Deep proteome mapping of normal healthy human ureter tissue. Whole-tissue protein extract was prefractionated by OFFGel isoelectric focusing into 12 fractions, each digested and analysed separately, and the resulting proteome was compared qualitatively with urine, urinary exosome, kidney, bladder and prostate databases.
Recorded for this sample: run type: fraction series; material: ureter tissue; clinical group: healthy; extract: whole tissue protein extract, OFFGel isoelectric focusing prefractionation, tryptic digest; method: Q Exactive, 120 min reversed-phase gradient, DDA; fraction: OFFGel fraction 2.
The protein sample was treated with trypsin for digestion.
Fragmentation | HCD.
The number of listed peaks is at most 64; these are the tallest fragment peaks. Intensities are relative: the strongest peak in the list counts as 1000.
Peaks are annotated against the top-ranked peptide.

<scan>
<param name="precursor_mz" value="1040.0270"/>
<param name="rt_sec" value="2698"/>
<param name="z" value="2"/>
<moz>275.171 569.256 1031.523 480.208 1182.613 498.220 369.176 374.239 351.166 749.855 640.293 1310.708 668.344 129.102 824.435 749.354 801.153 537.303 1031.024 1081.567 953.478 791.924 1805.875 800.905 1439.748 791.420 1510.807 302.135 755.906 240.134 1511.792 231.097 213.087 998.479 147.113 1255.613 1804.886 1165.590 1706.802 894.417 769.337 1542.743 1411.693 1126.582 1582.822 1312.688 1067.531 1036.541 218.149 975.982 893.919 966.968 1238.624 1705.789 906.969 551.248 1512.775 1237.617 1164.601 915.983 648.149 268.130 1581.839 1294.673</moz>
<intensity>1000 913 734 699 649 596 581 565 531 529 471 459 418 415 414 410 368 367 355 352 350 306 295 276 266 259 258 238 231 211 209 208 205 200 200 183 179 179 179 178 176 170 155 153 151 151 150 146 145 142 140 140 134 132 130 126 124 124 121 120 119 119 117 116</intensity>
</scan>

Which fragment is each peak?
147.113: y1; 218.149: y2; 275.171: y3; 374.239: y4; 537.303: y5; 668.344: y6; 824.435: y8; 953.478: y9; 1081.567: y10; 1182.613: y11; 1310.708: y12; 1439.748: y13; 1510.807: y14; 755.906: y14^2; 1581.839: y15; 791.420: y15^2; 268.130: b3; 369.176: b4; 498.220: b5; 569.256: b6; 640.293: b7; 769.337: b8; 998.479: b10; 1126.582: b11; 1255.613: b12; 1411.693: b14; 1542.743: b15; 1705.789: b16; 1804.886: b17; 966.968: b19^2; 129.102: y1-H2O; 1164.601: y11-H2O; 1165.590: y11-NH3; 975.982: y19-NH3^2; 351.166: b4-H2O; 480.208: b5-H2O; 551.248: b6-H2O; 1237.617: b12-H2O; 894.417: b17-NH3^2; 240.134: a3; 1031.024: precursor-H2O^2; 1031.523: precursor-NH3^2; 213.087: internal TE-H2O; 231.097: internal TE; 302.135: internal TEA; 791.924: y15^2 isotope; 1238.624: b12-H2O isotope; 1706.802: b16 isotope; 1805.875: b17 isotope

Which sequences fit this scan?
[Gln->pyro-Glu]-QGVTEAAEKTKEGVMYVGAK (99%)